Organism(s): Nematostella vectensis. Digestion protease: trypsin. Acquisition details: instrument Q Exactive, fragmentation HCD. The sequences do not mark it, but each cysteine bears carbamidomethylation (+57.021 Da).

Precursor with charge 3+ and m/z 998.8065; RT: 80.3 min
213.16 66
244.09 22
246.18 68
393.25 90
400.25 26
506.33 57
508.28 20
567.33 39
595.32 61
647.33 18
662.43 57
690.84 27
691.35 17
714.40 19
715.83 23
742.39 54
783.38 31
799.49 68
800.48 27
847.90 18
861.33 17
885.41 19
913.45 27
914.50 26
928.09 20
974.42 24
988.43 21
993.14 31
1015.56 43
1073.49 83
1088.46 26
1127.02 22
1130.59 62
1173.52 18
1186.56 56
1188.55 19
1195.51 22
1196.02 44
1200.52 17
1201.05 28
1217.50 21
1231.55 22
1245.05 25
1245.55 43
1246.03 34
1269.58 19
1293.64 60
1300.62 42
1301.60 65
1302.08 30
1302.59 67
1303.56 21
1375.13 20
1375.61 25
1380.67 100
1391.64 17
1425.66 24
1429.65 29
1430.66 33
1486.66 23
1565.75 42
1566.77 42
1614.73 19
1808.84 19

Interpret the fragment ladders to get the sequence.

The 3+ precursor at m/z 998.8065 corresponds to a neutral mass of 2993.398 Da.

y ions in order from the C-terminus, measured from water plus a proton (19.018):
y2 246.18: +227.16 = a gap that fits K + V (order open)
y3 393.25: +147.07 = F
y4 506.33: +113.08 = L/I
y(n) 662.43: +156.10 = a gap that fits R, or G + V (order open)
y(n) 799.49: +137.06 = H
y(n) 914.50: +115.01 = D
y(n) 1015.56: +101.06 = T
y(n) 1130.59: +115.03 = D
y(n) 1293.64: +163.05 = Y
y(n) 1380.67: +87.03 = S
y(n) 1565.75: +185.08 = a gap that fits A + N, or G + Q (order open)
y(n) 1808.84: +243.09 = a gap that fits D + Q, or E + N, or G + W (order open)
Remaining mass between the last y ion and MH+: 1185.56 = a gap of unknown composition

b ladder from the N-terminus, baseline proton = 1.007:
b2 213.16: +212.15 = a gap that fits L/I + V (order open)
b(n) 595.32: +382.16 = a gap of unknown composition
b(n) 742.39: +147.07 = F
b(n) 913.45: +171.06 = a gap that fits G + N (order open)
b(n) 1073.49: +160.04 = C(+57.02)
b(n) 1186.56: +113.07 = L/I
b(n) 1300.62: +114.06 = N
b(n) 1429.65: +129.03 = E
b(n) 1486.66: +57.01 = G
b(n) 1614.73: +128.07 = Q

Result: {212.15}{382.16}F{171.06}CLNEGQSYDTDH{156.10}LF{227.16}, incomplete where a mass is shown. Read L as L or I.

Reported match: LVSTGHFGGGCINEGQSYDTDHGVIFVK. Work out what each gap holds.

212.15 = LV (calculated 212.152)
382.16 = STGH (calculated 382.160)
171.06 = GGG (calculated 171.064)
156.10 = GV (calculated 156.090)
227.16 = VK (calculated 227.163)
Whole peptide: calculated 2993.398 Da, measured 2993.398.

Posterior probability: 99%
Interpreted peaks: 1380.67 -> y12, 393.25 -> y3, 1073.49 -> b11, 799.49 -> y7, 246.18 -> y2, 213.16 -> b2, 1301.60 -> b25 2+, 1130.59 -> y10, 595.32 -> b6, 1293.64 -> y11, 506.33 -> y4, 662.43 -> y6, 1186.56 -> b12, 742.39 -> b7, 1196.02 -> b23 2+ isotope, 1245.55 -> b24 2+ isotope, 1015.56 -> y9, 1565.75 -> y14, 1300.62 -> b13, 567.33 -> a6, 1430.66 -> b14 isotope, 783.38 -> y14 2+, 993.14 -> parent-NH3 3+, 1429.65 -> b14, 690.84 -> y12 2+, 913.45 -> b10, 400.25 -> y7 2+, 914.50 -> y8, 1245.05 -> b24 2+, 1486.66 -> b15, 1127.02 -> y21 2+, 1195.51 -> b23 2+, 244.09 -> NE internal, 928.09 -> y26 3+, 508.28 -> y9 2+, 1375.13 -> b26 2+, 1614.73 -> b16, 1808.84 -> y16, 714.40 -> a7, 847.90 -> y15 2+, 647.33 -> y11 2+, 1391.64 -> y26 2+